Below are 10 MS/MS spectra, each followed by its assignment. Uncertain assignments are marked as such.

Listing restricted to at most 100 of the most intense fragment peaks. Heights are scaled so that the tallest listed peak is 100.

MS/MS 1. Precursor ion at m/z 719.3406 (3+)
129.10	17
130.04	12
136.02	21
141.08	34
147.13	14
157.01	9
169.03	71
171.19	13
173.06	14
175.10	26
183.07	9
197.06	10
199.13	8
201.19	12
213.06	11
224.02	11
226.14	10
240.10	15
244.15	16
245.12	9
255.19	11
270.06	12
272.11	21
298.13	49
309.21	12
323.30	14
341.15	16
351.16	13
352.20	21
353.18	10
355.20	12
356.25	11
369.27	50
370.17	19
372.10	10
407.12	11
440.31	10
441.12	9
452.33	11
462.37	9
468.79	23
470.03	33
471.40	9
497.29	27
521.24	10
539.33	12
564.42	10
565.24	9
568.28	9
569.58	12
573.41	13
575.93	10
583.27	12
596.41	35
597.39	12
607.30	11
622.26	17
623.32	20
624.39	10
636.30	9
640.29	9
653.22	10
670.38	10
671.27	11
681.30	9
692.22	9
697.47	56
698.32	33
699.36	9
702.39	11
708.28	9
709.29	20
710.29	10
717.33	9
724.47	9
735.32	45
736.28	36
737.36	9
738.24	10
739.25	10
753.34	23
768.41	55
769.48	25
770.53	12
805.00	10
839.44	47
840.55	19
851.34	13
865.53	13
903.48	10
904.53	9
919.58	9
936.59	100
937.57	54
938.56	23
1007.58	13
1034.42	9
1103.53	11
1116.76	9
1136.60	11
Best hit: unidentified
Precursor neutral mass: 2155.000 Da

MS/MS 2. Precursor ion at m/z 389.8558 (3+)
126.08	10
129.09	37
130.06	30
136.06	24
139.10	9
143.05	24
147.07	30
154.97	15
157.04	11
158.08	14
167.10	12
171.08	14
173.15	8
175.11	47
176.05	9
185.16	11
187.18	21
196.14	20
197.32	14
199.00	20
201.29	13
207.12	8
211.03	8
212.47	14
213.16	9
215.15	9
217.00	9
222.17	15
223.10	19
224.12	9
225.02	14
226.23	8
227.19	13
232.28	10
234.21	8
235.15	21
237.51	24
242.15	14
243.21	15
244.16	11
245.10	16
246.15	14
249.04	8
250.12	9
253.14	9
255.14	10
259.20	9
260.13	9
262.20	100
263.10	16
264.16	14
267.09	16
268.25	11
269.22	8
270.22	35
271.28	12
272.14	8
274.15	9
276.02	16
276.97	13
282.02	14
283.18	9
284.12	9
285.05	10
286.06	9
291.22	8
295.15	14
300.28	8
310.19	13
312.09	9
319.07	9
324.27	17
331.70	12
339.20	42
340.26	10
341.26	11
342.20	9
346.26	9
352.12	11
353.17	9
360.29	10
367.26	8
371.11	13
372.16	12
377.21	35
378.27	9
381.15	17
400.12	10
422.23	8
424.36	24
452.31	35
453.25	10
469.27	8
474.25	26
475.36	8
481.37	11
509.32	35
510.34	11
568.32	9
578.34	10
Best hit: RLSLGS[+79.9663]PDSR, probability 95%
PTMs: phosphorylation on S6 | Matched intensity: 25% | Protein's organism: Mus musculus | Precursor neutral mass: 1166.546 Da
Fragment assignments:
129.09  a1
175.11  y1
262.20  y2
270.22  b2
377.21  y3
378.27  y3 isotope
452.31  b4-H2O
453.25  b4-H2O isotope
474.25  y4
475.36  y4 isotope
509.32  b5-H2O
510.34  b5-H2O isotope

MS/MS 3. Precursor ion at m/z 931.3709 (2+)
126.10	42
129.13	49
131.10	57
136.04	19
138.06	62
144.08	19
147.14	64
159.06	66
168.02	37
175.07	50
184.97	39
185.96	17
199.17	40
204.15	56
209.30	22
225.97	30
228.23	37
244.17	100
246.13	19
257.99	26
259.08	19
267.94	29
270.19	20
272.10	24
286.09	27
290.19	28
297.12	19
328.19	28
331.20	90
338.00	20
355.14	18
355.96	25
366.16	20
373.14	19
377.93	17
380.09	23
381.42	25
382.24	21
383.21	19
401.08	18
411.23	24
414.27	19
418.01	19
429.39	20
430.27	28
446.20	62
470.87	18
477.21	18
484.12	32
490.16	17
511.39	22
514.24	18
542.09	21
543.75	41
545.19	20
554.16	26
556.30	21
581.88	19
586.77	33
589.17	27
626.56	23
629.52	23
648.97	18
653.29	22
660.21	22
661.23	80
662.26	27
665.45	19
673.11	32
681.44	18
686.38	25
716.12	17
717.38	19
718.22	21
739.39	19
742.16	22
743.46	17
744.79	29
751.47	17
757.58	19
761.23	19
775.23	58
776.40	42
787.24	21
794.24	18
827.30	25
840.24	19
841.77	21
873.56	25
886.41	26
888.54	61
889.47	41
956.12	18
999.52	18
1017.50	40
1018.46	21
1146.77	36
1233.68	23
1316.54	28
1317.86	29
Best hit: SASS[+79.9663]DTSEELNSQDSPK, probability 70% or SAS[+79.9663]SDTSEELNSQDSPK, probability 15% or SASSDT[+79.9663]SEELNSQDSPK, probability 10%
Positional isomers that this scan does not fully resolve.
Protein's organism: Mus musculus | Precursor neutral mass: 1860.727 Da
Fragment assignments for the leading candidate:
129.13  y1-H2O
131.10  a2
147.14  y1
159.06  b2
244.17  y2
246.13  b3
331.20  y3
446.20  y4
556.30  y5-H2O
661.23  y6
662.26  y6 isotope
716.12  b7
775.23  y7
827.30  b8-H2O
888.54  y8
889.47  y8 isotope
999.52  y9-H2O
1017.50  y9
1018.46  y9 isotope
1233.68  y11

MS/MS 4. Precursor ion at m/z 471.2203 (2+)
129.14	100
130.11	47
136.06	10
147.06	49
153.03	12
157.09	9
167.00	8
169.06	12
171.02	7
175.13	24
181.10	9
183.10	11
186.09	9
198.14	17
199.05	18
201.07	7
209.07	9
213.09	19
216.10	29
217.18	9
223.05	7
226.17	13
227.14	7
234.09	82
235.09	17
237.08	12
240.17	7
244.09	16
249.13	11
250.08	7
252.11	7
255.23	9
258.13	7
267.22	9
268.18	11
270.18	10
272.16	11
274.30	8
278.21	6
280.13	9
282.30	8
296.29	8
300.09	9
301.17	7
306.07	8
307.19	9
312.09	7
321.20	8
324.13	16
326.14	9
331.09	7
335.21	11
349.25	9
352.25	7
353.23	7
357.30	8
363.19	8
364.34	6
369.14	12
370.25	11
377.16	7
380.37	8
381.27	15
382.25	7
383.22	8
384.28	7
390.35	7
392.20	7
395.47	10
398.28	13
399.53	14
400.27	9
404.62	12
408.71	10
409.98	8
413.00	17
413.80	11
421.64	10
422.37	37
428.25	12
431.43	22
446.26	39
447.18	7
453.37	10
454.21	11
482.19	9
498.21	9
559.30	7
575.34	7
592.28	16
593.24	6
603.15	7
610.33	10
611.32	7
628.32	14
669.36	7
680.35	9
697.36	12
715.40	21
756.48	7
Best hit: QSS[+79.9663]LEGLK, probability 95%
PTMs: phosphorylation on S3 | Matched intensity: 27% | Precursor neutral mass: 940.426 Da
Fragment assignments:
129.14  y1-H2O
147.06  y1
198.14  b2-H2O
199.05  b2-NH3
216.10  b2
383.22  b3
422.37  parent-H3PO4++
446.26  y4
447.18  y4 isotope
559.30  y5
628.32  y6-H3PO4
697.36  b7-H3PO4
715.40  y7-H3PO4

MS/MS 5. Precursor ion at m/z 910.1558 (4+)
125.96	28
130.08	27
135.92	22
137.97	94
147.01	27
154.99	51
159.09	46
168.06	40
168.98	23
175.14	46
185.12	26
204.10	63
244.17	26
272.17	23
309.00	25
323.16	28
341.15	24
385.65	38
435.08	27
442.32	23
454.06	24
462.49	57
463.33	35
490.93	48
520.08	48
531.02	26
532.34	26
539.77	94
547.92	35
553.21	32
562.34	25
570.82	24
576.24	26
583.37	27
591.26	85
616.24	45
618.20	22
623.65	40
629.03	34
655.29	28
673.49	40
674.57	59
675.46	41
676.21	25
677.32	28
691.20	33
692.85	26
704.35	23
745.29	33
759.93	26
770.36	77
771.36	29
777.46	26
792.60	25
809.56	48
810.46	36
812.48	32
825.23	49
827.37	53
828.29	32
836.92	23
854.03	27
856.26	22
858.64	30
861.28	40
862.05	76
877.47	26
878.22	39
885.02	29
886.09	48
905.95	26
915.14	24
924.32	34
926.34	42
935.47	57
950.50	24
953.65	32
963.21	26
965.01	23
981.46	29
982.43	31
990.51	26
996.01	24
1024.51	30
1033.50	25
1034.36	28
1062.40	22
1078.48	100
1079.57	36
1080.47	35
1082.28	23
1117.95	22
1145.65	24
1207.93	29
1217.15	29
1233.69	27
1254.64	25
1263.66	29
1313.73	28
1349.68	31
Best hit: no reliable match
Precursor neutral mass: 3636.594 Da

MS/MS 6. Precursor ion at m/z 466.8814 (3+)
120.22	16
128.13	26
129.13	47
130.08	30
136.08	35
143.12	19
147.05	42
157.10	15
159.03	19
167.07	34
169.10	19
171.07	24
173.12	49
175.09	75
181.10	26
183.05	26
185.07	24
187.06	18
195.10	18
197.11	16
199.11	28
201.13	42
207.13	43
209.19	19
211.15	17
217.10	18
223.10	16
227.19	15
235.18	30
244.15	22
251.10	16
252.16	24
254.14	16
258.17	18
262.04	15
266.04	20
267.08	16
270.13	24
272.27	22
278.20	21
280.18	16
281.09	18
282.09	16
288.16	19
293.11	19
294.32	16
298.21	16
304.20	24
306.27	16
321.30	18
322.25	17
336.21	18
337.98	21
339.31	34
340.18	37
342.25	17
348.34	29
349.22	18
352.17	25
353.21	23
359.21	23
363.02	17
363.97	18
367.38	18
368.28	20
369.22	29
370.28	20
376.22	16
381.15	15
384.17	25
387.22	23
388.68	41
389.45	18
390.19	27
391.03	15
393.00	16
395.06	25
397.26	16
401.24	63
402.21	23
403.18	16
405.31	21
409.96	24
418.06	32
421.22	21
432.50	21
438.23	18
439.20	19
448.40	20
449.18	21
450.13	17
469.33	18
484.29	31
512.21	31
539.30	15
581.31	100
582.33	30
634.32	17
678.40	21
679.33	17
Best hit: VTSFSTPPT[+79.9663]PER, probability 99%
PTMs: phosphorylation on T9 | Matched intensity: 21% | Protein's organism: Mus musculus | Precursor neutral mass: 1397.622 Da
Fragment assignments:
120.22  Imm-F
173.12  a2
175.09  y1
201.13  b2
288.16  b3
304.20  y2
388.68  y6++
401.24  y3
402.21  y3 isotope
439.20  y7++
484.29  y4-H3PO4
581.31  y5-H3PO4

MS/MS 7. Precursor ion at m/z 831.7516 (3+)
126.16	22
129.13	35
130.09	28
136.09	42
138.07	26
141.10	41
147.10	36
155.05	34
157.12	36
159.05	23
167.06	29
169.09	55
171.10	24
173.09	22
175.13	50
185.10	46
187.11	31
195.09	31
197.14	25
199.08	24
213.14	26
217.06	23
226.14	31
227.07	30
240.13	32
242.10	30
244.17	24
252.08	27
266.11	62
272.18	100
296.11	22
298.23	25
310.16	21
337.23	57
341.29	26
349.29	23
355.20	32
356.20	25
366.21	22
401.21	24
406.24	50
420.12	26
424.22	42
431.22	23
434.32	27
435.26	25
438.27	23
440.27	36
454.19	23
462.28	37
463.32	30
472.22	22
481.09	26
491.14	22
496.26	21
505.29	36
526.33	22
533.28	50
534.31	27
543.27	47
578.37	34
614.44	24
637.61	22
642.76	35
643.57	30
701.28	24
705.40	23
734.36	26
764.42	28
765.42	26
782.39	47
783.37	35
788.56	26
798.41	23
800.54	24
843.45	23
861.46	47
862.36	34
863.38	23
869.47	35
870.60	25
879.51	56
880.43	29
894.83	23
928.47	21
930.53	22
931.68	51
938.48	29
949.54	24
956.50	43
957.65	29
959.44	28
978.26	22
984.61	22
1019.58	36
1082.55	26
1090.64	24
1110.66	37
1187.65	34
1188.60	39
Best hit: unknown
Precursor neutral mass: 2492.233 Da

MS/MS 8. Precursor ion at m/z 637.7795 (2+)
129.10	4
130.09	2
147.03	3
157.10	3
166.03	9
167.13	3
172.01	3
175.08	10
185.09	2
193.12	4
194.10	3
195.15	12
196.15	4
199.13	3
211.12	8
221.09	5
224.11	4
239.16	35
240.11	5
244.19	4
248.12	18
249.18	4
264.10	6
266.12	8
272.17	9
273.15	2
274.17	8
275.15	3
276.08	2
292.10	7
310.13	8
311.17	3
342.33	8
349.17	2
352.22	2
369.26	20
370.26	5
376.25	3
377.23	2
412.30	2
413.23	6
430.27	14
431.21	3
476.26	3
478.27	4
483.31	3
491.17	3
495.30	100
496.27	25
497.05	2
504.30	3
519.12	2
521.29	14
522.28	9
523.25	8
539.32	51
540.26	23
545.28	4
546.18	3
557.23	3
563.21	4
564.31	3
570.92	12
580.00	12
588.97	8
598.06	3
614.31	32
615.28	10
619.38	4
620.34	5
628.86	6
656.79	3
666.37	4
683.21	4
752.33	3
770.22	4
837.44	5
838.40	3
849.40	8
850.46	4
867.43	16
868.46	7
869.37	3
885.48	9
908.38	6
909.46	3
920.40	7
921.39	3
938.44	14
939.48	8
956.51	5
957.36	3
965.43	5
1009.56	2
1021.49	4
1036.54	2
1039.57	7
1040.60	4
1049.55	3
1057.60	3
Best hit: HTAPSS[+79.9663]PSPGTR, probability 80% or HTAPS[+79.9663]SPSPGTR, probability 15%
Positional isomers that this scan does not fully resolve.
Protein's organism: Mus musculus | Precursor neutral mass: 1273.544 Da
Fragment assignments for the leading candidate:
157.10  y1-H2O
175.08  y1
211.12  a2
221.09  b2-H2O
239.16  b2
292.10  b3-H2O
310.13  b3
413.23  y4-NH3
430.27  y4
431.21  y4 isotope
476.26  b5-H2O
563.21  b6-H3PO4
588.97  parent-H3PO4++
614.31  y6
615.28  y6 isotope
867.43  y9-H3PO4
938.44  y10-H3PO4
939.48  y10-H3PO4 isotope
965.43  y9
1039.57  y11-H3PO4
1040.60  y11-H3PO4 isotope

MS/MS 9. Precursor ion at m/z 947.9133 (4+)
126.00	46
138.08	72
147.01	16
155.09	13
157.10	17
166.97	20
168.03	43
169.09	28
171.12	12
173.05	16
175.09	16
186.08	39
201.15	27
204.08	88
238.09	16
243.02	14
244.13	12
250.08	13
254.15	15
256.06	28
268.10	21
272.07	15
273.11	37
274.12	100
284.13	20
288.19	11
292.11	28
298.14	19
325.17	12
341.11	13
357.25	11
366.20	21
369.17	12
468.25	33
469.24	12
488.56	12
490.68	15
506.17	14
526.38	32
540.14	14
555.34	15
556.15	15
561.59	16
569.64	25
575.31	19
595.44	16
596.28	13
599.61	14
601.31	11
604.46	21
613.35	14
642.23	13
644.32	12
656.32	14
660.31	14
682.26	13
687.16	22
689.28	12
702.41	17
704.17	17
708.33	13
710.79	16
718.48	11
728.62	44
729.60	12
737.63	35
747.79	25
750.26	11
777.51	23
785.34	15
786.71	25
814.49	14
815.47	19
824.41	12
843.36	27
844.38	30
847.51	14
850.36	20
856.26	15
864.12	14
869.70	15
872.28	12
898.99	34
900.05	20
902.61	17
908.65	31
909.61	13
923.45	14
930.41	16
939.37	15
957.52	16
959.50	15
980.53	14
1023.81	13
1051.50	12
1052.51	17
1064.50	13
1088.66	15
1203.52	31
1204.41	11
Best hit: unknown
Precursor neutral mass: 3787.624 Da

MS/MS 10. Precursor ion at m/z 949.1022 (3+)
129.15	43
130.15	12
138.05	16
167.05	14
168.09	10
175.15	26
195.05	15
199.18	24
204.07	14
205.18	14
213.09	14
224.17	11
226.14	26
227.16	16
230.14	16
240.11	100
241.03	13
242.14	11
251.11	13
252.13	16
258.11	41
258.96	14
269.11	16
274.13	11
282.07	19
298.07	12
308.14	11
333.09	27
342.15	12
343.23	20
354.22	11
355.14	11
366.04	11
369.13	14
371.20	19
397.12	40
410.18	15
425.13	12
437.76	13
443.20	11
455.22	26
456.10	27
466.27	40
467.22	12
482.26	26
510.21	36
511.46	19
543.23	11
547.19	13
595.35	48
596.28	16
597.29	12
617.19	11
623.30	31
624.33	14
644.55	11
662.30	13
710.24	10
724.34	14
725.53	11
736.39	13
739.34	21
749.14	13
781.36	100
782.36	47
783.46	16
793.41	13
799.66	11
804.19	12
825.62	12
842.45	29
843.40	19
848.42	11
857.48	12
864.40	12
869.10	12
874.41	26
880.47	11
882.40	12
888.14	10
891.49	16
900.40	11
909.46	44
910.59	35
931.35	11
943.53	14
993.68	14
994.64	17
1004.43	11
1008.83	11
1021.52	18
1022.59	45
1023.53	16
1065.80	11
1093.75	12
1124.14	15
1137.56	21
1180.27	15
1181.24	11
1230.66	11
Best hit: GSIILDSGHLS[+79.9663]TASSSDDLKGEEGSFR, probability 35% or GSIILDSGHLSTASSS[+79.9663]DDLKGEEGSFR, probability 25% or GSIILDSGHLSTAS[+79.9663]SSDDLKGEEGSFR, probability 15% or GSIILDS[+79.9663]GHLSTASSSDDLKGEEGSFR, probability 10%
Positional isomers that this scan does not fully resolve.
Protein's organism: Mus musculus | Precursor neutral mass: 2844.285 Da
Fragment assignments for the leading candidate:
175.15  y1
230.14  a3
240.11  b3-H2O
258.11  b3
343.23  a4
371.20  b4
466.27  y4
467.22  y4 isotope
595.35  y5
596.28  y5 isotope
724.34  y6
781.36  y7
782.36  y7 isotope
880.47  b9
891.49  y8-H2O
909.46  y8
1022.59  y9
1023.53  y9 isotope
1124.14  y21++
1137.56  y10

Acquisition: The specimen is from Mus musculus. Measurements were performed with Orbitrap Fusion Lumos as the instrument. The fragment scans are low resolution (about ±0.5 m/z).